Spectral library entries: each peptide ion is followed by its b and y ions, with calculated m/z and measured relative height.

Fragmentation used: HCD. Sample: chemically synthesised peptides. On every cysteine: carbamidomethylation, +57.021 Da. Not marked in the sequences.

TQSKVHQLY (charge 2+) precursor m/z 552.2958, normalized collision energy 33
-----
(182.081 44) y_1+
(230.114 96) b_2+
(295.165 32) y_2+
(317.146 13) b_3+
(341.188 10) b_6++
(405.217 77) b_7++
(423.224 11) y_3+
(437.743 4) y_7++
(445.241 5) b_4+
(461.759 24) b_8++
(544.309 21) b_5+
(560.283 41) y_4+
(659.351 12) y_5+
(681.368 40) b_6+
(787.446 13) y_6+
(809.426 25) b_7+
(874.478 100) y_7+
(922.510 4) b_8+
-----

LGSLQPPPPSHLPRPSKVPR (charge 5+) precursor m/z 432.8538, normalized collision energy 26
-----
(167.117 2) y_4+++
(171.113 4) b_2+
(175.119 2) y_1+
(258.145 15) b_3+
(272.172 1) y_2+
(371.229 13) b_4+
(396.244 3) y_10+++
(425.254 1) y_11+++
(457.605 16) y_12+++
(468.791 16) y_8++
(489.956 92) y_13+++
(499.287 8) b_5+
(522.307 84) y_14+++
(525.333 5) y_9++
(554.658 100) y_15+++
(593.862 2) y_10++
(596.340 2) b_6+
(637.378 4) y_11++
(683.420 1) y_6+
(685.904 20) y_12++
(734.431 25) y_13++
(782.957 8) y_14++
-----

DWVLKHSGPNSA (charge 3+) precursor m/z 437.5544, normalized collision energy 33
-----
(177.087 41) y_2+
(302.114 100) b_2+
(401.182 19) b_3+
(455.741 1) y_9++
(462.240 6) b_8++
(505.275 5) y_10++
(510.767 5) b_9++
(514.266 1) b_4+
(567.788 9) b_10++
(797.390 2) y_8+
(866.452 2) b_7+
(923.473 3) b_8+
-----

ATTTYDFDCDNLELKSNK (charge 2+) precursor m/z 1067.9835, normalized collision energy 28
-----
(348.188 100) y_3+
(476.283 30) y_4+
(589.367 75) y_5+
(653.278 29) b_6+
(718.409 22) y_6+
(741.848 24) y_12++
(880.893 22) y_14++
(931.417 70) y_15++
(945.536 29) y_8+
(981.941 81) y_16++
(1220.594 68) y_10+
(1335.621 65) y_11+
(1482.689 54) y_12+
-----

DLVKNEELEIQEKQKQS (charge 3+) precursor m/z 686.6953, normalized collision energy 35
-----
(106.050 8) y_1+
(229.118 100) b_2+
(234.108 25) y_2+
(309.682 4) y_5++
(328.187 17) b_3+
(350.187 5) b_6++
(362.203 25) y_3+
(374.203 1) y_6++
(414.709 7) b_7++
(438.233 3) y_7++
(456.282 3) b_4+
(471.251 6) b_8++
(490.262 9) y_4+
(494.775 10) y_8++
(535.772 3) b_9++
(559.296 2) y_9++
(570.325 6) b_5+
(592.314 2) b_10++
(615.838 1) y_10++
(618.357 15) y_5+
(680.359 1) y_11++
(699.367 10) b_6+
(744.881 1) y_12++
(747.400 14) y_6+
(801.902 5) y_13++
(828.410 25) b_7+
(848.941 3) b_14++
(865.950 8) y_14++
(875.458 11) y_7+
(912.989 4) b_15++
(915.484 3) y_15++
(941.494 10) b_8+
(988.542 6) y_8+
(1070.536 11) b_9+
(1117.585 2) y_9+
(1183.620 1) b_10+
-----

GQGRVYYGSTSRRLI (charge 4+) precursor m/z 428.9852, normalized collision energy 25
-----
(132.102 1) y_1+
(186.087 5) b_2+
(322.714 1) y_5++
(331.174 1) b_6++
(351.533 2) y_9+++
(373.238 1) y_6++
(399.210 2) b_4+
(405.888 1) y_10+++
(416.754 2) y_7++
(445.264 24) y_8++
(490.944 2) y_12+++
(498.278 1) b_5+
(509.951 100) y_13+++
(526.796 27) y_9++
(552.637 1) y_14+++
(557.388 13) y_4+
(608.328 5) y_10++
(657.862 1) y_11++
(661.342 2) b_6+
-----

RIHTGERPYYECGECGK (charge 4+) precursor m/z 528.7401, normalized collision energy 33
-----
(147.113 19) y_1+
(204.129 40) b_3++
(204.134 40) y_2+
(254.653 7) b_4++
(270.192 15) b_2+
(355.633 14) y_6++
(364.165 56) y_3+
(370.865 12) b_9+++
(407.251 35) b_3+
(425.219 11) b_10+++
(425.736 9) b_7++
(468.234 19) b_11+++
(493.208 11) y_4+
(550.229 86) y_5+
(555.794 88) b_9++
(637.325 73) b_10++
(694.363 6) b_6+
(701.847 100) b_11++
(709.795 3) y_11++
(710.260 64) y_6+
(774.316 7) y_12++
(781.862 11) b_12++
(802.827 34) y_13++
(810.373 19) b_13++
(839.302 16) y_7+
(853.351 25) y_14++
(874.894 10) b_14++
-----